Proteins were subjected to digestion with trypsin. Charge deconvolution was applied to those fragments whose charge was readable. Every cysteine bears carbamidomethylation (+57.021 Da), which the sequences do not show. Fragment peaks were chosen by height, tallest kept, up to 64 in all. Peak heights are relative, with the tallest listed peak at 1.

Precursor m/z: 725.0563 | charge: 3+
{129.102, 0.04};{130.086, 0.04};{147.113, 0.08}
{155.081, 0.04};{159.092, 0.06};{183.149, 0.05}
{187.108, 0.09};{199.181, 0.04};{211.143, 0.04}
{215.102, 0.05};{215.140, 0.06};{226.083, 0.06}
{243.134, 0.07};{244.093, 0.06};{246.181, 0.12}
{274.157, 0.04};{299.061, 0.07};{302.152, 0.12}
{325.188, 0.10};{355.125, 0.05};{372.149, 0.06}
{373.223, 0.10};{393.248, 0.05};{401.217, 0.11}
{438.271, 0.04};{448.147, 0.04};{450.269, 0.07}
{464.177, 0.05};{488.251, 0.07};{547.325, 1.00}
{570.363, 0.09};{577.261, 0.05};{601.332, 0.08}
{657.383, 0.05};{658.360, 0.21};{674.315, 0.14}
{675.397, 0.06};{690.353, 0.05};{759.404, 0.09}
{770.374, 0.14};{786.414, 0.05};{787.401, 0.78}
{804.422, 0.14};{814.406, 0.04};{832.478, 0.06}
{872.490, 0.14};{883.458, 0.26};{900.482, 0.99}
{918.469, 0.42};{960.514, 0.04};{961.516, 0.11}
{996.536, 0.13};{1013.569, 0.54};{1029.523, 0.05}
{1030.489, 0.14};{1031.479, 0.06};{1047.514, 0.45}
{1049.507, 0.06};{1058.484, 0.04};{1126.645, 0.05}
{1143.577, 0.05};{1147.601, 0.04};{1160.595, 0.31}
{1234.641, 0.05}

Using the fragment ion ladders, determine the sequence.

The neutral mass of the precursor (m/z 725.0563, 3+) is 2172.147 Da.

y ions in order from the C-terminus, measured from water plus a proton (19.018):
y1 147.113: +128.095 = K
y2 246.181: +99.068 = V
y3 393.248: +147.067 = F
y4 450.269: +57.021 = G
y5 547.325: +97.056 = P
y7 804.422: +257.097 = possibly A + W, or C(+57.02) + P, or E + Q (order not shown)
y8 918.469: +114.047 = N
y9 1047.514: +129.045 = E
y10 1160.595: +113.081 = L/I
What remains between the final y ion and the whole peptide (MH+)? 1012.56 = a gap of unknown composition

b fragments, read from the N-terminus, starting with one proton (1.007):
b2 211.143: +210.136 = possibly L/I + P (order not shown)
b4 438.271: +227.128 = possibly A + R, or L/I + N, or Q + V (order not shown)
b5 601.332: +163.061 = Y
b6 658.360: +57.028 = G
b7 787.401: +129.041 = E
b8 900.482: +113.081 = L/I
b9 1013.569: +113.087 = L/I
b10 1126.645: +113.076 = L/I

From these steps alone: [210.136][227.128]YGELLLEN[257.097]PGFVK. Leu and Ile weigh the same, so both are written L.

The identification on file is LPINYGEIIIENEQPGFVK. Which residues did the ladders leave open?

LP weighs 210.137, for the gap of 210.136.
IN weighs 227.127, for the gap of 227.128.
EQ weighs 257.101, for the gap of 257.097.
Whole peptide: calculated 2172.147 Da, measured 2172.147.

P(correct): 99%
What each peak is:
  547.325 y5
  900.482 b8
  787.401 b7
  1013.569 b9
  1047.514 y9
  918.469 y8
  1160.595 y10
  883.458 b8-NH3
  658.360 b6
  770.374 b7-NH3
  1030.489 y9-NH3
  674.315 internal PINYGE
  872.490 a8
  804.422 y7
  996.536 b9-NH3
  246.181 y2
  302.152 internal PGF
  401.217 internal PGFV
  325.188 internal PIN
  759.404 a7
  147.113 y1
  601.332 b5
  243.134 internal EI
  488.251 internal PINY
  450.269 y4
  215.140 internal EI-CO
  226.083 internal EN-H2O
  244.093 internal EN
  372.149 internal NEQ
  393.248 y3
  786.414 y7-H2O
  464.177 internal NYGE
  1143.577 y10-NH3
  1126.645 b10
  183.149 a2
  438.271 b4
  211.143 b2
  155.081 internal PG
  130.086 y1-NH3
  129.102 y1-H2O